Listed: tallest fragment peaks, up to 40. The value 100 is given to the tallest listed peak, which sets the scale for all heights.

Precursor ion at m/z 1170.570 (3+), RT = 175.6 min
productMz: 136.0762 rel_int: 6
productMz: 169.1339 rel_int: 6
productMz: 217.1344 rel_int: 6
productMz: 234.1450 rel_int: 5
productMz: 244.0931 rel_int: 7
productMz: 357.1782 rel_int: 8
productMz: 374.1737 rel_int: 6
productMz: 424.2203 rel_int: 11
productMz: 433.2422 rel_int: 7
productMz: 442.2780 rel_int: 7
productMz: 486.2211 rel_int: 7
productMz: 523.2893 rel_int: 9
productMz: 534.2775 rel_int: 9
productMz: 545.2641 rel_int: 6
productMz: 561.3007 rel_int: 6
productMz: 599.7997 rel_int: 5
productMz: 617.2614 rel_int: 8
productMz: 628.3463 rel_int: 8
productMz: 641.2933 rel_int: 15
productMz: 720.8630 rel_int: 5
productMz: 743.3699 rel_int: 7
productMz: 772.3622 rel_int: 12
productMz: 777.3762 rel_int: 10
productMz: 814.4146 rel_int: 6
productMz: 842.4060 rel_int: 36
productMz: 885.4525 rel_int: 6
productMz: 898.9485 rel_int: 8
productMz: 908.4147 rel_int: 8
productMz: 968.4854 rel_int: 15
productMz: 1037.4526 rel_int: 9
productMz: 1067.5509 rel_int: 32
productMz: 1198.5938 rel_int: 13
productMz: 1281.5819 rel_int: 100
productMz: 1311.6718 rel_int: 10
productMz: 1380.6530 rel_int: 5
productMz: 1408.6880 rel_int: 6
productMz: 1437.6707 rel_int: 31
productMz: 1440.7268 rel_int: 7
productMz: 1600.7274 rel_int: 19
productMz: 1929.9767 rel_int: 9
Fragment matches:
234.1450,y2+ +SK
433.2422,y4+ +AQ
561.3007,y5+ +Q
777.3762,y7+ +SE
908.4147,y8+ +M
1037.4526,y9+ +E
1281.5819,y11+ +PF
641.2933,y11++
1380.6530,y12+ +V
1437.6707,y13+ +G
1600.7274,y14+ +Y
772.3622,b7+
968.4854,b9+ +PV
1067.5509,b10+ +V
534.2775,b10++
1198.5938,b11+ +M
599.7997,b11++
1311.6718,b12+ +L
1440.7268,b13+ +E
720.8630,b13++
842.4060,b15++ +NE
898.9485,b16++ +L
244.0931,internal-EN
357.1782,internal-LEN
374.1737,internal-MLE
486.2211,internal-LENE
136.0762,imm Y
Matches:
* ASIRDDNPVVMLENELLYGVPFEMSEQAQSK, probability 99%
Modified residues: none
Formula: C152H241N39O52S2
Bond coverage: 18 of 30
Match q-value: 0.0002
Protein match: Pyruvate dehydrogenase E1 component subunit beta (PDHB, A0A1D5P1U2)
Protein positions: 189-219
Taxon: Gallus gallus
Residues whose order the peaks leave open: A1-N7, P8-V9, N14-E15, P21-F22, S25-E26, A28-Q29, S30-K31

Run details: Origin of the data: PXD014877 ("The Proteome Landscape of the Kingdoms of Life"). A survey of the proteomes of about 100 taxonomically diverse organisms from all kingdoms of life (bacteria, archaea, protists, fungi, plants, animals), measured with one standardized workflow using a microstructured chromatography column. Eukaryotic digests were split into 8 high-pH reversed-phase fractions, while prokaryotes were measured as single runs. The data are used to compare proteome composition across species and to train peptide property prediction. Recorded for this sample: organism: Gallus gallus; fraction: high-pH fraction 7. Digestion enzyme: trypsin. Note that the data were acquired on Q Exactive with HCD fragmentation.